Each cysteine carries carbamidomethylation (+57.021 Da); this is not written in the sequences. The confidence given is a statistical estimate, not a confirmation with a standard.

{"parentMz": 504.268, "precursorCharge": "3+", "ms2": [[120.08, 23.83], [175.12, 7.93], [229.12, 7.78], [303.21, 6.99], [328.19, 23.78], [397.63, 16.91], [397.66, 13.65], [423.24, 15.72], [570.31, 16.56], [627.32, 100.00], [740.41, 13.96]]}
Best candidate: IDVLENSLGFTFR
Match confidence: 99%
Calculated monoisotopic mass: 1509.7827 Da; Bond coverage: 6 of 12; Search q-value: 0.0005; Protein match: Alpha-2u globulin (Obp3, Q63213); Residues: 64-76; Specificity: one end was not made by the enzyme
Matched peaks: F immonium at 120.08, y1 at 175.12, b2 at 229.12, b3 at 328.19, y3 at 423.24, y5 at 627.32, y6 at 740.41

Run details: The biological source of the sample is Rattus norvegicus. Conditions of this sample: method: nanoLC-MS/MS, data-dependent acquisition, label-free. Enzymatic digestion was performed using trypsin.